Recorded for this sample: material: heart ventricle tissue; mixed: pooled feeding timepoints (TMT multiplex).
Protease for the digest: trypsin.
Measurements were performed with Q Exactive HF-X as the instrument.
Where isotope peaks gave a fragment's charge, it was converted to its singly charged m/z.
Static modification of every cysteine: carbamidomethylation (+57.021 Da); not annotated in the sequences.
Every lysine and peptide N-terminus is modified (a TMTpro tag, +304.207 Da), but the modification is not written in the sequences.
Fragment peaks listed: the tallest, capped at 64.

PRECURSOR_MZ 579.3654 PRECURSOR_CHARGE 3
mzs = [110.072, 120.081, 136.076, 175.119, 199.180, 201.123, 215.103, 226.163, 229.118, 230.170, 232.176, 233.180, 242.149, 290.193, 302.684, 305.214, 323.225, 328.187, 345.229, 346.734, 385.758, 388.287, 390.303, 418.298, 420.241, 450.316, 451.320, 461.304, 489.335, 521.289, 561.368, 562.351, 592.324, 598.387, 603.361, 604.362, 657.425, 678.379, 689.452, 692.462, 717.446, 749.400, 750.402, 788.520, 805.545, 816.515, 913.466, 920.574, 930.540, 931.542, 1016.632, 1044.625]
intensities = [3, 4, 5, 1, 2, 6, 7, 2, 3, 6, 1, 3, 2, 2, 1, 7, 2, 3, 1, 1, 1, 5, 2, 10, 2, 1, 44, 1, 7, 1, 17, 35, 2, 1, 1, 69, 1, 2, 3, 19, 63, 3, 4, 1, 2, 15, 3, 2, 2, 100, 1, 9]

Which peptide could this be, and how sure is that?
LADIVDIIQK
ID confidence: high
Could also be: none found

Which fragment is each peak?
  201.12 int DI-CO
  215.10 int VD
  226.16 y1^2+
  229.12 int DI
  242.15 int IQ
  290.19 y2^2+
  305.21 intact tag
  328.19 int DIV
  346.73 y3^2+
  390.30 a1
  418.30 b1
  451.32 y1
  489.34 b2
  561.37 y2-H2O
  562.35 y2-NH3
  604.36 b3
  689.45 a4
  692.46 y3
  717.45 b4
  788.52 y4-NH3
  805.55 y4
  816.52 b5
  920.57 y5
  931.54 b6
  1016.63 a7
  1044.63 b7

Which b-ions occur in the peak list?
b1, b2, b3, b4, b5, b6 and b7.